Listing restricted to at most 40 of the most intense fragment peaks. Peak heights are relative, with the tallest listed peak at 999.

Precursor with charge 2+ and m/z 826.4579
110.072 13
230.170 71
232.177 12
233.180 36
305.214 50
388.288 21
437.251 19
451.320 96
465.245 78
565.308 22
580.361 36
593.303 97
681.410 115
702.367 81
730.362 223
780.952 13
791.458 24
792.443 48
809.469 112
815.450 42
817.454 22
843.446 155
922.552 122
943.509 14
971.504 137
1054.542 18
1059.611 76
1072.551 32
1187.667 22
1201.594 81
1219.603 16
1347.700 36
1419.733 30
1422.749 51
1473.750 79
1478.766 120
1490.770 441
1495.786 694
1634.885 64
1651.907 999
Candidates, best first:
  [TMTpro]-C[Carbamidomethyl]QHLQTEK[TMTpro] 99%
Precursor error: +0.2 ppm
Explained intensity: 62%
Organism: Python bivittatus
Order not fixed by the main ion series: none
Fragment ions: 451.320 (y1), 580.361 (y2), 681.410 (y3), 809.469 (y4), 922.552 (y5), 1059.611 (y6), 1187.667 (y7), 465.245 (b1), 593.303 (b2), 730.362 (b3), 843.446 (b4), 971.504 (b5), 1072.551 (b6), 1201.594 (b7), 791.458 (y4-H2O), 792.443 (y4-NH3), 1054.542 (b6-H2O), 437.251 (a1), 565.308 (a2), 702.367 (a3), 815.450 (a4), 943.509 (a5), 817.454 (precursor-H2O++), 1651.907 (precursor), 110.072 (immonium H), 305.214 (intact tag)

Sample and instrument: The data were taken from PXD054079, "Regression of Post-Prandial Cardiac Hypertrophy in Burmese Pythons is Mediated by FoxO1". Taxonomy: Python bivittatus. Conditions of this sample: material: heart ventricle tissue; mixed: pooled feeding timepoints (TMT multiplex). Digestion enzyme: trypsin. Measured on Q Exactive HF-X. The software merged each recognised isotope cluster into one peak at charge 1.